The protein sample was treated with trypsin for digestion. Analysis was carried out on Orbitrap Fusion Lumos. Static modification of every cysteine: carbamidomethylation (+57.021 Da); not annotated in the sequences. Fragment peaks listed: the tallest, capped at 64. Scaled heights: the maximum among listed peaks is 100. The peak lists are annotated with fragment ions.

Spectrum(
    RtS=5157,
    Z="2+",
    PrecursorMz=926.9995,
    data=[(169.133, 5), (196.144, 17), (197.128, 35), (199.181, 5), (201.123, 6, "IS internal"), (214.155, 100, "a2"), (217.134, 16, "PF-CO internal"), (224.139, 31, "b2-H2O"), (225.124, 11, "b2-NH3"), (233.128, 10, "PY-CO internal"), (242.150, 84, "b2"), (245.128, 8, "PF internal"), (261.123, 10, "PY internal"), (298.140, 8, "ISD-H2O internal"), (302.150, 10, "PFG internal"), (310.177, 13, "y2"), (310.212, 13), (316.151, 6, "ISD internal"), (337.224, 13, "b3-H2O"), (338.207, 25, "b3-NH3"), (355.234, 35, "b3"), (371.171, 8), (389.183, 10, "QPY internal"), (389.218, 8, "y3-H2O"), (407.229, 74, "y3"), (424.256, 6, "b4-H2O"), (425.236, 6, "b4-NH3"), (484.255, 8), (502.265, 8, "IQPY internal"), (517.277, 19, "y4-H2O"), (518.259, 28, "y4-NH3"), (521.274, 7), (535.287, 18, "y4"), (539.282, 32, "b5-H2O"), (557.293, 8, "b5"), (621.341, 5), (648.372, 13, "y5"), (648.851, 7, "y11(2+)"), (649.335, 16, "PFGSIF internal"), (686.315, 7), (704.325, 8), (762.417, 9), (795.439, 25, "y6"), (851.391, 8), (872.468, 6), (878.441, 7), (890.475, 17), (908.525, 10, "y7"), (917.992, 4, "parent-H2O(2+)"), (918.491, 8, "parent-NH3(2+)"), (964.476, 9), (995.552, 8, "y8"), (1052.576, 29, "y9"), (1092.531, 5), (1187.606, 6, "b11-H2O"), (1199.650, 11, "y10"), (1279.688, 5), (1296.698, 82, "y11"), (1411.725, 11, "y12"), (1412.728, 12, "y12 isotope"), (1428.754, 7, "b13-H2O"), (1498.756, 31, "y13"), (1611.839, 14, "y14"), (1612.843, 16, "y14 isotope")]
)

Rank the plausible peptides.
QLISDPFGSIFIQPYK
Chance of being right: 0.99

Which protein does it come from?
Translocon-associated protein subunit alpha (EHI_083600, C4M944), residues 128 to 143.